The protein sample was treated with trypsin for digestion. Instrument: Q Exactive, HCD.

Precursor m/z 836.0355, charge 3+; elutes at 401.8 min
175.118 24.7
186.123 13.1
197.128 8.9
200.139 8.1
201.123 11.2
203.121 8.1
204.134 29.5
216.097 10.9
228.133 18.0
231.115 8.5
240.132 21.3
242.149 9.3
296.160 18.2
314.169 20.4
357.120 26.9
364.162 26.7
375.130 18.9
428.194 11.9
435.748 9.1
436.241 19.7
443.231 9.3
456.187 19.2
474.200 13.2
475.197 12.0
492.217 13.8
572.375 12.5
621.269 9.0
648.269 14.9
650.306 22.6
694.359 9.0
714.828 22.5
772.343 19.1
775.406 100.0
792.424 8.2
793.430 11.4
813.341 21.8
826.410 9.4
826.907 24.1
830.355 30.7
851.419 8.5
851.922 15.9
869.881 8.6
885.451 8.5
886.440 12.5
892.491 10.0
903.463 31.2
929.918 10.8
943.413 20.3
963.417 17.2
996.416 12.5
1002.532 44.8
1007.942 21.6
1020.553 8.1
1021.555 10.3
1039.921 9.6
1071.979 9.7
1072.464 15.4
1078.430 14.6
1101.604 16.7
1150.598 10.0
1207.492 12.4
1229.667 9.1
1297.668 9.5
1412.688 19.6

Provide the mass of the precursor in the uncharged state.
2505.085 Da. Working: subtract the proton mass 1.00728 from the m/z, then multiply by 3.

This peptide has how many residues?
A total of 20 residues.

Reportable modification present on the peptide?
Yes, it has carbamidomethylation on C18.

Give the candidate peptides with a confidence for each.
NFRDDISDDEFRDLFEQC[Carbamidomethyl]GK
ID confidence: 0.99

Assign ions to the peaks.
830.355 precursor-NH3+++, 204.134 y(2), 364.162 y(3), 650.306 y(10)++, 714.828 y(11)++, 813.341 b(13)++, 1007.942 b(16)++, 943.413 b(15)++, 772.343 y(12)++, 963.417 b(8), 648.269 b(5), 1078.430 b(9), 492.217 y(4), 186.123 y(2)-H2O, 1207.492 b(10), 475.197 y(4)-NH3, 929.918 y(15)++, 1071.979 b(17)++, 621.269 y(5), 869.881 b(14)++

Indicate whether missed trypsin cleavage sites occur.
Missed cleavages: 2; C-terminal to R3 and R12.